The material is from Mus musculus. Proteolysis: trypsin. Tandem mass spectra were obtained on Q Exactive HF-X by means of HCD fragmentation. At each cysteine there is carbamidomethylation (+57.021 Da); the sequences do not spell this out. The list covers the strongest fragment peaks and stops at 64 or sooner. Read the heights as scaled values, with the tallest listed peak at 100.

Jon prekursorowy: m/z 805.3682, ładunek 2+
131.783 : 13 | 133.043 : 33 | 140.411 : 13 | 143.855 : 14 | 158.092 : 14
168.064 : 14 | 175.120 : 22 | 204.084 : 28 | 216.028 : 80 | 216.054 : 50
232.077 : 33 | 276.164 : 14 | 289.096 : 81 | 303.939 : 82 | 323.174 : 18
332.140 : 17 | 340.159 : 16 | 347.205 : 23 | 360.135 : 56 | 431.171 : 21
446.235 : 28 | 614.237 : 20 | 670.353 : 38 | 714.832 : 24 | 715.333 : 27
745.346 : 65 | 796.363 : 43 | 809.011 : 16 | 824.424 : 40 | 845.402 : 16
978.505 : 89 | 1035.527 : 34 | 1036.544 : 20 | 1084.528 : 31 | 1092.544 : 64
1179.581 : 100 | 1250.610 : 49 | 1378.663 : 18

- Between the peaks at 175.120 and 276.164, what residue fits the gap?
  Between the peaks lies a gap of 101.044, matching threonine (T), for which the residue mass is 101.048.

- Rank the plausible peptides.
  CAGAASGGPGPGPPEATR
ID confidence: strong, 90%

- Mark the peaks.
  y13 at 1179.581 | y10 at 978.505 | b3 at 289.096 | y12 at 1092.544 | b4 at 360.135 | y14 at 1250.610 | precursor-18(2+) at 796.363 | y8 at 824.424 | y6 at 670.353 | y11 at 1035.527 | b2 at 232.077 | a1 at 133.043 | a2 at 204.084 | y3 at 347.205 | y1 at 175.120 | b5 at 431.171 | b8-18 at 614.237 | y16 at 1378.663 | a4 at 332.140 | y2 at 276.164 | y1-17 at 158.092

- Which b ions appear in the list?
  b2, b3, b4 and b5.

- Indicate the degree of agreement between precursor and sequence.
  The calculated m/z comes out at 805.3730, for an error of -6.0 ppm.